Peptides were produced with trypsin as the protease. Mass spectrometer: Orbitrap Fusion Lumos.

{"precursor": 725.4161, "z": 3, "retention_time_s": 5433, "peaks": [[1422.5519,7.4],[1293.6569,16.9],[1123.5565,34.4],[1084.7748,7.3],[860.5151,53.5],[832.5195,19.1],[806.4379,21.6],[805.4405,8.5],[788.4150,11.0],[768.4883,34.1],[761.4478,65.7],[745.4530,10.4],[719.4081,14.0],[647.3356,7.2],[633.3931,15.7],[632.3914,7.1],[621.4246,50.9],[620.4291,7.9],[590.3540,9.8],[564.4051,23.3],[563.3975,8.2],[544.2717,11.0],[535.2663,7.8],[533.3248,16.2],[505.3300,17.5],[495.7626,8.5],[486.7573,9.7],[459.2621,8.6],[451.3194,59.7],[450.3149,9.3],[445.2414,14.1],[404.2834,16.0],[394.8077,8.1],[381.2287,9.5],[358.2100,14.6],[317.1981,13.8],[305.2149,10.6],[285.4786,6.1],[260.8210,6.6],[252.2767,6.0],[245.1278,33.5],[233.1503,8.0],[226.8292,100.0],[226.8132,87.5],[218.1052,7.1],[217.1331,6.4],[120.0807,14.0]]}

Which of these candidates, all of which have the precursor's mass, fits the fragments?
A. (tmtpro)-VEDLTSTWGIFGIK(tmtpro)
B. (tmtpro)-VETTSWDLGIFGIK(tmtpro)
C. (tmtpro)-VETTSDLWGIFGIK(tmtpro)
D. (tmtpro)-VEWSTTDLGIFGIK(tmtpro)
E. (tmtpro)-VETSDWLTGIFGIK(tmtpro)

Candidate D.

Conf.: 0.99
Annotation:
y(1) 451.3194
y(3) 621.4246
b(7) 1123.5565
y(4) 768.4883
y(2) 564.4051
b(4) 806.4379
a(2) 505.3300
b(9) 1293.6569
b(2) 533.3248
b(1) 404.2834
immonium F 120.0807
b(3) 719.4081
b(4)-H2O 788.4150
cleaved tag 305.2149